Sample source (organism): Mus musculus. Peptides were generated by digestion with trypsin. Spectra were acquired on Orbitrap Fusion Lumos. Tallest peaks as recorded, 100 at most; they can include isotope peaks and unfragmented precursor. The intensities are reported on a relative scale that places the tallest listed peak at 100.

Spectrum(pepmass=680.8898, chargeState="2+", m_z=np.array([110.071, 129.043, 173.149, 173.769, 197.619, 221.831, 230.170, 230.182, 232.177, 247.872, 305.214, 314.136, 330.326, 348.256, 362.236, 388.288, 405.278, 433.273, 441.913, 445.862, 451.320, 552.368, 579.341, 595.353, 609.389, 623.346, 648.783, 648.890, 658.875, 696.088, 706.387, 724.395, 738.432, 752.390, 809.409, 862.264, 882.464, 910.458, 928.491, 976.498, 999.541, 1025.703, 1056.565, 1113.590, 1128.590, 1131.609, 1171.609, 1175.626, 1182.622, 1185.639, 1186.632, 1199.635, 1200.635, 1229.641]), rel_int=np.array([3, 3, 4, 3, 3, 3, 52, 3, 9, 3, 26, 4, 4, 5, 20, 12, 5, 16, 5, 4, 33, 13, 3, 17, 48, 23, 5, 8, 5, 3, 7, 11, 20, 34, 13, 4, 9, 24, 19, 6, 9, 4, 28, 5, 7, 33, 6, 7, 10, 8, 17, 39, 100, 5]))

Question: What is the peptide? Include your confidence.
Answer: [TMTpro]-GAW[Trp->Kynurenin]EGTK[TMTpro]
Est. probability: 90%
Runners-up: none close

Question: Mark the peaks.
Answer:
mz,ion
305.214,tag ion
362.236,b1+
405.278,a2+
433.273,b2+
451.320,y1+
552.368,y2+
595.353,a3+
609.389,y3+
623.346,b3+
724.395,a4+
738.432,y4+
752.390,b4+
809.409,b5+
882.464,a6+
910.458,b6+
999.541,y6+

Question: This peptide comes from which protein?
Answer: Nebulin (Neb, A0A571BF58), residues 5185 to 5191.

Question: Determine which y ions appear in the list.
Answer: y1, y2, y3, y4 and y6.

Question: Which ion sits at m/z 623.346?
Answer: That peak, m/z 623.346, is b3+: the first 3 residues (GAW), charge 1+.